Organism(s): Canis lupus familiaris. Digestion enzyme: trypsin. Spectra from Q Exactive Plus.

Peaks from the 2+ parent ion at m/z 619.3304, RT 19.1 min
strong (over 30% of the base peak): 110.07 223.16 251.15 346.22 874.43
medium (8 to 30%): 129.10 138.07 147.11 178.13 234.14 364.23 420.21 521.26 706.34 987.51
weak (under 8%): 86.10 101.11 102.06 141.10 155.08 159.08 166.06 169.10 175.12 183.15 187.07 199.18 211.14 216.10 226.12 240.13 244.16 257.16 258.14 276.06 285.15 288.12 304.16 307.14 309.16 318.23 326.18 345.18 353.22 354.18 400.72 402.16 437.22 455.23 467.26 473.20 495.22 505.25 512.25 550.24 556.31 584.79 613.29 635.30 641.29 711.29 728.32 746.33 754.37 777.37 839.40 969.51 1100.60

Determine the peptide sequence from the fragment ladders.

Given a precursor m/z of 619.3304 and a charge of 2+, the neutral mass equals 1236.646 Da.

y series, C-terminal residue first, counted from water plus a proton (19.018):
y1 147.11: +128.09 = K
y2 234.14: +87.03 = S
y? 420.21: +186.07 = a gap that could be W, or A + D, or E + G
y? 521.26: +101.05 = T
y? 635.30: +114.04 = N
y? 706.34: +71.04 = A
y? 777.37: +71.03 = A
y? 874.43: +97.06 = P
y? 987.51: +113.08 = L/I
y? 1100.60: +113.09 = L/I
Gap between the last y ion and the whole peptide (MH+): 137.05 = H

b series | from N-terminus | start H+ (1.007):
b2 251.15: +250.14 = a gap that could be H + L/I
b3 364.23: +113.08 = L/I

Partial sequence: HLLPAANT[gap 186.07]SK. L = Leu or Ile.

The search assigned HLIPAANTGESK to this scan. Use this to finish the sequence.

186.07 Da is GE, whose residues add up to 186.064.
Whole peptide: calculated 1236.646 Da, measured 1236.646.

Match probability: 99%
Fragment ions: {"b2": 251.15, "b3-H2O": 346.22, "imm. H": 110.07, "a2": 223.16, "y9": 874.43, "b3": 364.23, "y10": 987.51, "y2": 234.14, "y1-H2O": 129.10, "y5": 521.26, "y4": 420.21, "y7": 706.34, "y1": 147.11, "imm. L/I": 86.10, "internal-PAAN": 354.18, "y6": 635.30, "internal-PAA": 240.13, "internal-PA": 169.10, "y8": 777.37, "internal-NT": 216.10, "y11": 1100.60, "imm. E": 102.06, "y3-H2O": 345.18, "internal-PA-CO": 141.10, "y10-H2O": 969.51, "b8-H2O++": 400.72, "internal-IP-CO": 183.15, "internal-IP": 211.14, "internal-NTGE": 402.16, "internal-GE": 187.07, "internal-PAANTG": 512.25, "internal-TGE": 288.12, "internal-TG": 159.08, "internal-IPAA": 353.22, "imm. K": 101.11}